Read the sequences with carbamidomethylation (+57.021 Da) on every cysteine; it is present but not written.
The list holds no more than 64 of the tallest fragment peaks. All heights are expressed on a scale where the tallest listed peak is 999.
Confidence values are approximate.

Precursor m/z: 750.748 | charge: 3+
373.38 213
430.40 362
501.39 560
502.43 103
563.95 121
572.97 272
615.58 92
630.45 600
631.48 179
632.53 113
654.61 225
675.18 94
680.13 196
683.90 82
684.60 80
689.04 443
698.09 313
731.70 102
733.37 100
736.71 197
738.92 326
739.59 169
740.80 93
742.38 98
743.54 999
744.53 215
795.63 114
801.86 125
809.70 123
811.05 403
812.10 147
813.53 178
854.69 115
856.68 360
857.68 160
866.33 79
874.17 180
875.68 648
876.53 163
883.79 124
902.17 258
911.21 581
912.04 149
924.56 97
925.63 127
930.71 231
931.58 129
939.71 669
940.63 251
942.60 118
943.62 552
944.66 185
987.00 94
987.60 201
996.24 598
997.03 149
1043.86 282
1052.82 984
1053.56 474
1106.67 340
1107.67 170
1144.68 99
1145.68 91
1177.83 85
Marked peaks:
* 743.54 = y7
* 1052.82 = b19++
* 939.71 = b17++
* 875.68 = b15++
* 630.45 = y6
* 996.24 = b18++
* 911.21 = b16++
* 501.39 = y5
* 943.62 = y9
* 689.04 = b12-H2O++
* 811.05 = b14++
* 430.40 = y4
* 856.68 = y8
* 1106.67 = y10
* 698.09 = b12++
* 572.97 = b10++
* 902.17 = b16-H2O++
* 930.71 = b17-H2O++
* 654.61 = b11++
* 744.53 = y7 isotope
* 373.38 = y3
* 944.66 = y9 isotope
* 631.48 = y6 isotope
* 813.53 = b7
* 1107.67 = y10 isotope
* 857.68 = y8 isotope
* 925.63 = y9-H2O or b8-NH3
* 563.95 = b10-H2O++
* 942.60 = b8
* 502.43 = y5 isotope
* 1144.68 = b10
* 924.56 = b8-H2O
* 1145.68 = b10 isotope
* 1177.83 = y11
* 866.33 = b15-H2O++
Match: EIKDTLIEMAYSLIEAGLIK
ID confidence: confident, 99%
Modified residues: none | Chemical formula: C102H172N22O32S | Calculated mass: 2249.2229 Da | Backbone bonds with an ion: 13 of 19 | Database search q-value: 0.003 | Observed mass: 2249.222 Da | Residues whose order the peaks leave open: E1-I7

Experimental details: The biological source of the sample is Magallana gigas. The sample: material: gill mitochondria; extract: phosphoprotein-enriched mitochondrial proteins. The digesting enzyme was trypsin. Fragments were measured at unit resolution, so match them within 0.5 m/z.